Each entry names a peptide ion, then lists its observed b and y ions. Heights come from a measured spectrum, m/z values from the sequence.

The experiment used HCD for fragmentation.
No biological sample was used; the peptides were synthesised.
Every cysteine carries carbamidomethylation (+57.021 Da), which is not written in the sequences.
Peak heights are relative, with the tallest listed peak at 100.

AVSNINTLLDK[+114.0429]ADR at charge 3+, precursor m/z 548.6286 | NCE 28
171.113	53	b2
175.119	10	y1
258.145	6	b3
290.146	9	y2
302.164	4	y4 2+
359.678	7	y5 2+
361.183	17	y3
372.188	2	b4
416.220	13	y6 2+
472.762	5	y7 2+
485.272	3	b5
523.285	7	y8 2+
580.307	23	y9 2+
599.315	2	b6
603.321	19	y4
636.849	23	y10 2+
693.870	12	y11 2+
700.362	9	b7
718.348	59	y5
737.386	100	y12 2+
786.921	3	y13 2+
813.446	4	b8
831.432	73	y6
944.516	28	y7
1045.564	25	y8
1159.607	34	y9
1272.691	4	y10

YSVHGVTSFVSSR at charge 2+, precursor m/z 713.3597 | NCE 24
175.119	2	y1
251.103	3	b2
349.183	4	y3
448.251	2	y4
487.230	29	b4
538.778	100	y10 2+
539.272	21	b10 2+
544.251	8	b5
588.312	25	y11 2+
595.320	3	y5
631.828	13	y12 2+
643.320	16	b6
682.352	7	y6
744.367	4	b7
783.400	27	y7
882.468	11	y8
939.489	63	y9
978.468	1	b9
1076.548	12	y10
1077.536	6	b10
1164.568	1	b11

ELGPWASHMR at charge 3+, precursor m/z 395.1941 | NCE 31
175.119	19	y1
222.113	13	y3 2+
243.134	3	b2
265.629	16	y4 2+
301.147	24	y5 2+
306.159	20	y2
394.187	34	y6 2+
442.713	23	y7 2+
443.218	28	y3
471.224	18	y8 2+
530.250	65	y4
583.287	4	b5
601.287	100	y5
787.367	62	y6

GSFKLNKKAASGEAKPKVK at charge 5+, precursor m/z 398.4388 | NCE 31
145.061	23	b2
147.113	42	y1
236.168	14	y4 2+
246.181	25	y2
286.180	2	y8 3+
300.216	2	y5 2+
335.734	11	y6 2+
374.276	10	y3
400.255	3	y7 2+
405.247	3	y12 3+
428.766	16	y8 2+
452.274	2	b8 2+
471.329	100	y4
472.282	13	y9 2+
485.960	8	y14 3+
487.793	3	b9 2+
507.801	7	y10 2+
523.311	11	b10 2+
523.654	8	y15 3+
533.308	8	b5
543.319	17	y11 2+
566.353	17	y16 3+
595.338	5	b12 2+
599.424	11	y5
607.367	10	y12 2+
659.859	3	b13 2+
670.461	9	y6
671.414	3	y13 2+
784.978	3	y15 2+
799.504	3	y7
856.525	3	y8

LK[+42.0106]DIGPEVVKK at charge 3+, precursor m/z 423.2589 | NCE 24
147.113	17	y1
237.176	13	y4 2+
275.208	21	y2
284.197	36	b2
285.168	7	b5 2+
333.695	9	b6 2+
350.224	73	y6 2+
374.276	35	y3
378.734	41	y7 2+
398.216	8	b7 2+
399.224	46	b3
435.276	27	y8 2+
447.750	3	b8 2+
473.345	53	y4
492.790	71	y9 2+
512.308	22	b4
569.329	100	b5
577.843	79	y10 2+
602.387	45	y5
666.382	1	b6
699.440	30	y6
756.461	43	y7
795.425	18	b7
869.545	6	y8
894.493	3	b8
984.572	2	y9
993.562	1	b9

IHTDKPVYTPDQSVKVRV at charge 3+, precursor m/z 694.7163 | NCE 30
251.150	76	b2
274.187	5	y2
352.198	11	b3
373.256	6	y3
408.259	16	y7 2+
465.772	2	y8 2+
467.225	9	b4
477.756	6	b8 2+
501.351	15	y4
514.298	100	y9 2+
528.280	10	b9 2+
564.822	22	y10 2+
595.320	11	b5
600.419	10	y5
634.320	5	b11 2+
646.354	9	y11 2+
687.451	22	y6
698.349	5	b12 2+
741.865	4	b13 2+
744.414	58	y13 2+
791.441	6	b7
808.462	26	y14 2+
815.510	22	y7
865.975	12	y15 2+
916.499	91	y16 2+
930.537	10	y8
954.504	11	b8
1027.589	91	y9
1055.552	18	b9
1128.637	15	y10
1267.632	5	b11
1291.700	10	y11
1487.822	10	y13

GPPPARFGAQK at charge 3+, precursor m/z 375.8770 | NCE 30
147.113	19	y1
155.081	44	b2
252.134	2	b3
349.187	2	b4
389.222	2	y7 2+
403.230	2	y4
420.224	3	b5
437.748	85	y8 2+
486.275	100	y9 2+
550.298	2	y5
706.399	2	y6
777.437	12	y7
874.489	85	y8

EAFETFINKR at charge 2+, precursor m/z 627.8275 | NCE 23
175.119	11	y1
201.087	21	b2
303.214	4	y2
348.155	17	b3
389.732	7	y6 2+
417.257	17	y3
454.253	13	y7 2+
477.198	13	b4
527.788	100	y8 2+
530.341	22	y4
563.306	33	y9 2+
578.246	10	b5
677.409	39	y5
725.314	5	b6
778.457	72	y6
838.398	5	b7
907.500	48	y7
1054.568	25	y8

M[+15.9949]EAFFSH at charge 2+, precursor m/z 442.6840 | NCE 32
156.077	100	y1
243.109	62	y2
269.126	2	y4 2+
277.085	15	b2
348.122	11	b3
390.177	30	y3
537.246	19	y4
608.283	18	y5
729.291	1	b6
737.325	3	y6

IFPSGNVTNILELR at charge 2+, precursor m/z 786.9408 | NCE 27
261.160	5	b2
288.203	2	y2
417.246	2	y3
530.330	2	y4
656.865	100	y12 2+
730.399	10	y13 2+
757.457	2	y6
858.504	9	y7
957.573	2	y8
1071.616	2	y9
1128.637	4	y10
1215.669	5	y11
1312.722	15	y12

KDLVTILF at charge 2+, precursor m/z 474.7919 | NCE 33
166.086	100	y1
244.129	14	b2
279.170	31	y2
357.213	22	b3
456.282	16	b4
557.329	32	b5
670.413	84	b6
783.497	14	b7

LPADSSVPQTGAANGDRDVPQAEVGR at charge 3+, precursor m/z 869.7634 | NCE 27
211.144	4	b2
282.181	2	b3
331.209	1	y3
397.208	4	b4
484.240	2	b5
563.802	2	y10 2+
571.272	2	b6
670.341	10	b7
756.400	1	y7
806.395	2	y16 2+
855.468	2	y8
856.919	2	y17 2+
920.948	2	y18 2+
969.475	100	y19 2+
1019.009	8	y20 2+
1062.525	8	y21 2+
1106.041	9	y22 2+
1163.555	9	y23 2+
1199.073	12	y24 2+
1247.599	2	y25 2+

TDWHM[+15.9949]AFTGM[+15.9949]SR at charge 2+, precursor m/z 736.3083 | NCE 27
466.208	12	y4
535.231	62	y9 2+
540.220	38	b4
567.255	21	y5
628.271	100	y10 2+
685.784	8	y11 2+
687.255	21	b5
714.324	29	y6
758.293	12	b6
785.361	50	y7
905.361	8	b7
932.396	42	y8
1069.455	12	y9